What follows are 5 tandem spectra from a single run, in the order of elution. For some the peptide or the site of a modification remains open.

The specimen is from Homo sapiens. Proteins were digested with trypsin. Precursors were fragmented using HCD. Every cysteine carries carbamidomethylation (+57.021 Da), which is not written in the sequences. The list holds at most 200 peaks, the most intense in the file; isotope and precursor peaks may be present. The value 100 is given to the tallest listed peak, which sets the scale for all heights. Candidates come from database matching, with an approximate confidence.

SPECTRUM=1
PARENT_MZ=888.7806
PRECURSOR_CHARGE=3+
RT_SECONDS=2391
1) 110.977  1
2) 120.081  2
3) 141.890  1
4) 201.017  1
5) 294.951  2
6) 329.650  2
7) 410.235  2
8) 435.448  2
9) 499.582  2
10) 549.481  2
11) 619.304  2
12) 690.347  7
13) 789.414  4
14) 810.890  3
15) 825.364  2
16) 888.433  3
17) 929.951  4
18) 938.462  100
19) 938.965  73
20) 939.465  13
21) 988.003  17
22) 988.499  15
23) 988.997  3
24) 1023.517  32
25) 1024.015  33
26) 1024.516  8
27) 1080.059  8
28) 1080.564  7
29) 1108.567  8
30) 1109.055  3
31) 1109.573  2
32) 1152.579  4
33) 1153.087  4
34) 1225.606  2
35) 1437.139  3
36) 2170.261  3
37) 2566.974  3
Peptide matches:
- VDFSGIAVPGTSSSRPQHPGQQQQR, probability 90%
Molecular formula: C112H178N38O38
Calculated monoisotopic mass: 2663.3164 Da
Measured neutral mass: 2663.320 Da
Fragment annotation: imm F at 120.081 | b(6) at 619.304 | b(7) at 690.347 | b(8) at 789.414 | y(14)++ at 810.890 | y(17)-NH3++ at 929.951 | y(17)++ at 938.462 | y(17)++ M+1 at 938.965 | y(17)++ M+2 at 939.465 | y(18)++ at 988.003 | y(18)++ M+1 at 988.499 | y(18)++ M+2 at 988.997 | y(19)++ at 1023.517 | y(19)++ M+1 at 1024.015 | y(19)++ M+2 at 1024.516 | y(20)++ at 1080.059 | y(20)++ M+1 at 1080.564 | y(21)++ at 1108.567 | y(23)++ at 1225.606

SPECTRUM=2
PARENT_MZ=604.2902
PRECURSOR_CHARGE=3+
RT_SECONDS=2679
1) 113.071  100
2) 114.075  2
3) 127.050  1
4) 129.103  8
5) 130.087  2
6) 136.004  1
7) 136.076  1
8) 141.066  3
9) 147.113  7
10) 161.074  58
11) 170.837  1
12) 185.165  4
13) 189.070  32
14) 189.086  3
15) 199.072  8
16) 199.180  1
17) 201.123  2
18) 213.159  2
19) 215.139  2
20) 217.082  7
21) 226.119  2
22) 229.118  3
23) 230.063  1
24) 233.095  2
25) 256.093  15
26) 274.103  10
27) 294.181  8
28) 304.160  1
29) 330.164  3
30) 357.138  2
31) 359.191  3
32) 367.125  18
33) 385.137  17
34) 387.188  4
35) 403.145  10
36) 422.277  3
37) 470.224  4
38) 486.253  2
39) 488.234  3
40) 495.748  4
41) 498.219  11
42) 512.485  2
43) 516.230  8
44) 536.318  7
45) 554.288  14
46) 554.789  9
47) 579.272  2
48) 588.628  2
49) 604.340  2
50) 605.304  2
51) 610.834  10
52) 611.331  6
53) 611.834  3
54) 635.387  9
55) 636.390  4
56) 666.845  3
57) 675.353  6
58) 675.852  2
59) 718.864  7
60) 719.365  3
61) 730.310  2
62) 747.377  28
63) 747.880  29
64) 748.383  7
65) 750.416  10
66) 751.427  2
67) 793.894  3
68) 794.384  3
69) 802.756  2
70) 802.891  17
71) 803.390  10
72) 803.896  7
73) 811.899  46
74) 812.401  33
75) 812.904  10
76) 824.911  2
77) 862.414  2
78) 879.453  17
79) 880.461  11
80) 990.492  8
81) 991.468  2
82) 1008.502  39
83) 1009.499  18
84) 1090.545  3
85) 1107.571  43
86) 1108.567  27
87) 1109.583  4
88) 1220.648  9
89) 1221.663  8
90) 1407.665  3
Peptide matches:
- GMEGSEIVEEDVNKFK, probability 99%
Molecular formula: C77H123N19O29S
Calculated monoisotopic mass: 1809.8455 Da
Measured neutral mass: 1809.849 Da
Fragment annotation: y(1)-H2O at 129.103 | y(1)-NH3 at 130.087 | y(1) at 147.113 | a(2) at 161.074 | int IV-CO at 185.165 | b(2) at 189.070 | int SE-CO at 189.086 | int SE-H2O at 199.072 | int VE-CO at 201.123 | int IV at 213.159 | int SE at 217.082 | int VE at 229.118 | int EGS-H2O at 256.093 | int EGS at 274.103 | y(2) at 294.181 | int SEI at 330.164 | int GSEI at 387.188 | int EGSE at 403.145 | y(3) at 422.277 | y(8)-H2O++ at 495.748 | y(4) at 536.318 | y(9)++ at 554.288 | y(9)++ M+1 at 554.789 | y(10)++ at 610.834 | y(10)++ M+1 at 611.331 | y(10)++ M+2 at 611.834 | y(5) at 635.387 | y(5) M+1 at 636.390 | y(11)-NH3++ at 666.845 | y(11)++ at 675.353 | y(11)++ M+1 at 675.852 | y(12)++ at 718.864 | y(12)++ M+1 at 719.365 | y(13)++ at 747.377 | y(13)++ M+1 at 747.880 | y(13)++ M+2 at 748.383 | y(6) at 750.416 | y(14)-H2O++ at 802.891 | y(14)-H2O++ M+1 at 803.390 | y(14)-H2O++ M+2 at 803.896 | y(14)++ at 811.899 | y(14)++ M+1 at 812.401 | y(14)++ M+2 at 812.904 | y(7) at 879.453 | y(7) M+1 at 880.461 | y(8)-H2O at 990.492 | y(8)-NH3 at 991.468 | y(8) at 1008.502 | y(8) M+1 at 1009.499 | y(9)-NH3 at 1090.545 | y(9) at 1107.571 | y(9) M+1 at 1108.567 | y(10) at 1220.648

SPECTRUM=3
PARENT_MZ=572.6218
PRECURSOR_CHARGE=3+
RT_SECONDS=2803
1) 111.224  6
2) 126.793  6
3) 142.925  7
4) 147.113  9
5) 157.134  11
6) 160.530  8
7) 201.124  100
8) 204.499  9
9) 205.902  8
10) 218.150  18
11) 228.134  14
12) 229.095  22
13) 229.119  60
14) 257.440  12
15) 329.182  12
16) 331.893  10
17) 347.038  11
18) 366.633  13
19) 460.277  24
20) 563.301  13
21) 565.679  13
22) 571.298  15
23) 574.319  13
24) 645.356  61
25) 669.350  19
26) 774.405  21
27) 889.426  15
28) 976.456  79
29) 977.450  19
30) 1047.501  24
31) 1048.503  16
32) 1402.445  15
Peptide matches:
- DLLNNVASDEANLEAK, probability 99%
Molecular formula: C71H118N20O29
Calculated monoisotopic mass: 1714.8374 Da
Measured neutral mass: 1714.844 Da
Fragment annotation: y(1) at 147.113 | a(2) at 201.124 | y(2) at 218.150 | int LN at 228.134 | int NN at 229.095 | b(2) at 229.119 | y(3)-H2O at 329.182 | y(4) at 460.277 | y(5) at 574.319 | y(6) at 645.356 | b(6) at 669.350 | y(7) at 774.405 | y(8) at 889.426 | y(9) at 976.456 | y(10) at 1047.501 | y(10) M+1 at 1048.503

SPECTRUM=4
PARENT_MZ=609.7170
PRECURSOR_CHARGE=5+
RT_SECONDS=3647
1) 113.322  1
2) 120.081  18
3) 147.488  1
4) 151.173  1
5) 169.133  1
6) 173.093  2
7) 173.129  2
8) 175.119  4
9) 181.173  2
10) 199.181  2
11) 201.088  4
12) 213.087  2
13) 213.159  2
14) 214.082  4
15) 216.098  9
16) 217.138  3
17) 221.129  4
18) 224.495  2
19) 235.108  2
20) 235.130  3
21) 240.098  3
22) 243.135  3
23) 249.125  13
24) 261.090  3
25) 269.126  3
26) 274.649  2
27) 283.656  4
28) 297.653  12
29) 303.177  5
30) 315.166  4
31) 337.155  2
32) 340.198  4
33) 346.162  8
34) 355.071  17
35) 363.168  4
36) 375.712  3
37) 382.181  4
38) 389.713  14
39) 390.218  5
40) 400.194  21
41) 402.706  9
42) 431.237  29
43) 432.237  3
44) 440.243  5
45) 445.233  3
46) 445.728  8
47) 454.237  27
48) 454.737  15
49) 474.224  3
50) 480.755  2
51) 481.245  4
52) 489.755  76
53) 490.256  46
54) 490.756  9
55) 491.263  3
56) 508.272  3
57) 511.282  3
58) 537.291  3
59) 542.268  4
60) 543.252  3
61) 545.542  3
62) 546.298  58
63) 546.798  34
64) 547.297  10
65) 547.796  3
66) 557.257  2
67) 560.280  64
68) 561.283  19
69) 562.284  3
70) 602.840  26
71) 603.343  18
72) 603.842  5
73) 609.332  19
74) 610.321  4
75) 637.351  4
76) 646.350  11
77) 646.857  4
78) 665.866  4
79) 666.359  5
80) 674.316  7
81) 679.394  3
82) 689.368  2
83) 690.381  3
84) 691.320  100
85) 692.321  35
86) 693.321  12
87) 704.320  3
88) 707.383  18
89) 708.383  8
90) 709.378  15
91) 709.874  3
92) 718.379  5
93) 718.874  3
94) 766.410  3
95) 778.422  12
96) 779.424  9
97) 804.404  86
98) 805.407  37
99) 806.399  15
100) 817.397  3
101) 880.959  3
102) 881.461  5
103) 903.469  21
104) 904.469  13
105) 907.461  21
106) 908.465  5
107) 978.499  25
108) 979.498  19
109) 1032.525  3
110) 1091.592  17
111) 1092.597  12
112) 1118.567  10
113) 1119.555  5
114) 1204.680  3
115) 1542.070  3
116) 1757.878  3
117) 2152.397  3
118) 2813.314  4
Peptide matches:
- ERNPPLAEALLSGSLETFSQVLMEQQR via the M+1 peak, probability 90%
Molecular formula: C131H215N37O44S
Calculated monoisotopic mass: 3042.5444 Da
Measured neutral mass: 3043.549 Da (M+1 peak)
Fragment annotation: imm F at 120.081 | int AE-CO at 173.093 | y(1) at 175.119 | int AE at 201.088 | int VL at 213.159 | int SQ at 216.098 | int FS at 235.108 | int LE at 243.135 | b(4)++ at 249.125 | int ME at 261.090 | b(2)-NH3 at 269.126 | b(5)++ at 297.653 | y(2) at 303.177 | int SQV at 315.166 | y(5)-H2O++ at 337.155 | y(5)++ at 346.162 | int FSQ at 363.168 | b(3)-H2O at 382.181 | b(7)++ at 389.713 | b(7)++ M+1 at 390.218 | b(3) at 400.194 | y(6)++ at 402.706 | y(3) at 431.237 | y(3) M+1 at 432.237 | b(8)-H2O++ at 445.233 | b(8)-NH3++ at 445.728 | b(8)++ at 454.237 | b(8)++ M+1 at 454.737 | b(9)-H2O++ at 480.755 | b(9)-NH3++ at 481.245 | b(9)++ at 489.755 | b(9)++ M+1 at 490.256 | b(9)++ M+2 at 490.756 | b(9)++ M+3 at 491.263 | b(10)-H2O++ at 537.291 | y(4)-H2O at 542.268 | y(4)-NH3 at 543.252 | b(10)++ at 546.298 | b(10)++ M+1 at 546.798 | b(10)++ M+2 at 547.297 | b(10)++ M+3 at 547.796 | y(4) at 560.280 | y(4) M+1 at 561.283 | y(4) M+2 at 562.284 | b(11)++ at 602.840 | b(11)++ M+1 at 603.343 | b(11)++ M+2 at 603.842 | b(12)-H2O++ at 637.351 | b(12)++ at 646.350 | b(12)++ M+1 at 646.857 | b(13)-H2O++ at 665.866 | b(13)-NH3++ at 666.359 | a(6) at 679.394 | b(6)-H2O at 689.368 | y(5) at 691.320 | y(5) M+1 at 692.321 | y(5) M+2 at 693.321 | b(6) at 707.383 | b(6) M+1 at 708.383 | b(14)-H2O++ at 709.378 | b(14)-H2O++ M+1 at 709.874 | b(14)++ at 718.379 | b(14)++ M+1 at 718.874 | b(15)-NH3++ at 766.410 | b(7) at 778.422 | b(7) M+1 at 779.424 | y(6) at 804.404 | y(6) M+1 at 805.407 | b(17)-H2O++ at 880.959 | b(17)-NH3++ at 881.461 | y(7) at 903.469 | y(7) M+1 at 904.469 | b(8) at 907.461 | b(8) M+1 at 908.465 | b(9) at 978.499 | b(9) M+1 at 979.498 | b(10) at 1091.592 | b(10) M+1 at 1092.597 | y(9) at 1118.567 | b(11) at 1204.680

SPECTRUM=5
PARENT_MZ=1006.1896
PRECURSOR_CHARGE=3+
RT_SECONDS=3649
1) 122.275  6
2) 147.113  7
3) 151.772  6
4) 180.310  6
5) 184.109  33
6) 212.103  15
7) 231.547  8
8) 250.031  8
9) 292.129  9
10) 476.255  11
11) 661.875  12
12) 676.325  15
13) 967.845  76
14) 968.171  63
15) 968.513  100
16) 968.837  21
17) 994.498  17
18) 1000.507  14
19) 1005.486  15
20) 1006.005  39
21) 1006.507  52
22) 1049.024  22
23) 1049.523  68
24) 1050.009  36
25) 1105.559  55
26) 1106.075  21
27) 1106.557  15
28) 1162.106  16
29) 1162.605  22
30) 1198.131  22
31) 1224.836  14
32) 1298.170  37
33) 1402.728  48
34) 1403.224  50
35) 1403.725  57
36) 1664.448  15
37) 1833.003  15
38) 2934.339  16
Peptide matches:
- NPPLAEALLSGSLETFSQVLMEQQREK via the M+1 peak, probability 60%
- none of these, probability 40%
Measured neutral mass: 3015.547 Da (M+1 peak)
Fragment annotation: y(1) at 147.113 | a(2) at 184.109 | b(2) at 212.103 | b(3)-NH3 at 292.129 | b(5)-NH3 at 476.255 | b(7)-NH3 at 676.325 | y(26)+++ at 967.845 | y(26)+++ M+1 at 968.171 | y(26)+++ M+2 at 968.513 | y(18)++ at 1049.024 | y(18)++ M+1 at 1049.523 | y(19)++ at 1105.559 | y(20)++ at 1162.106 | y(20)++ M+1 at 1162.605 | y(25)++ at 1402.728 | y(25)++ M+1 at 1403.224 | y(25)++ M+2 at 1403.725